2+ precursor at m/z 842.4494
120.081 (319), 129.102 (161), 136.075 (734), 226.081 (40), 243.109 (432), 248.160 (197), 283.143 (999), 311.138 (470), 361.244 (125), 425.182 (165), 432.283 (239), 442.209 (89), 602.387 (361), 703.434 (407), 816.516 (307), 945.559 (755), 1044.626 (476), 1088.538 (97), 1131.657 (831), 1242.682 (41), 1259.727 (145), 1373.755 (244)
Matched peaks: {"y2 +TK": 248.160, "y3 +L": 361.244, "y4 +A": 432.283, "y6 +GL": 602.387, "y7 +T": 703.434, "y8 +L": 816.516, "y9 +E": 945.559, "y10 +V": 1044.626, "y11 +S": 1131.657, "y12 +Q": 1259.727, "y13 +N": 1373.755, "b2 +YF": 311.138, "b3 +N": 425.182, "y1-H2O": 129.102, "y12-NH3": 1242.682, "a2": 283.143, "int(NQ)": 243.109, "Imm-F": 120.081, "Imm-Y": 136.075}
Assignment: YFNQSVELTGLALTK (prob. 0.99)
Modified residues: none | Share of listed intensity explained: 97% | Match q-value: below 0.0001 | Protein match: Signal recognition particle receptor FtsY (ftsY, Q88CR9) | Organism: Pseudomonas putida | Precursor neutral mass: 1682.884 Da | Stretches of unproven order: Y1-F2, G10-L11, T14-K15

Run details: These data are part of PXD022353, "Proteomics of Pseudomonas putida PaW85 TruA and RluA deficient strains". Organism: Pseudomonas putida KT2440. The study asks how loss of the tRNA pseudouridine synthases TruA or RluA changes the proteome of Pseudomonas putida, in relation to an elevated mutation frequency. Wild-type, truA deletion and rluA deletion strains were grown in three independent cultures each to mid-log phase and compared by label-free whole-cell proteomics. Recorded for this sample: strain: PaW85 (KT2440 isogenic); material: whole cells; genotype: wild type; medium: M9 glucose + casamino acids; time: mid-log phase. The protease here was trypsin. Measurements were performed with LTQ Orbitrap XL as the instrument.